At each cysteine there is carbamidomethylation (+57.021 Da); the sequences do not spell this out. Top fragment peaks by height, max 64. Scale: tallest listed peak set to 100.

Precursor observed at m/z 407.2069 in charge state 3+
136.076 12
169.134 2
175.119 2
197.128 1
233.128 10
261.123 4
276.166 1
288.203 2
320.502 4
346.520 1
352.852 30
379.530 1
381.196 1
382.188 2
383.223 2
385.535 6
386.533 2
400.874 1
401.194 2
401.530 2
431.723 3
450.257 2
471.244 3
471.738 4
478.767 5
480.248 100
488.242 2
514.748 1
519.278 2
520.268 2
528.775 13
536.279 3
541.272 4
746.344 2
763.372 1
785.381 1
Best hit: YPPVSSERER
Certainty: 0.99
Alternative assignments: -
Modified residues: none | Theoretical neutral mass: 1218.5993 Da | Residues whose order the peaks leave open: S5-E9
Marked peaks:
175.119 y(1)
763.372 y(6)
382.188 y(6)^2+
431.723 y(7)^2+
480.248 y(8)^2+
320.502 y(8)^3+
528.775 y(9)^2+
352.852 y(9)^3+
261.123 b(2)
746.344 y(6)-NH3
471.244 y(8)-H2O^2+
471.738 y(8)-NH3^2+
233.128 a(2)
401.530 prec-NH3^3+
169.134 int(PV-CO)
197.128 int(PV)
136.076 immonium Y

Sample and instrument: Fragmented using HCD. The sample consists of synthetic peptides.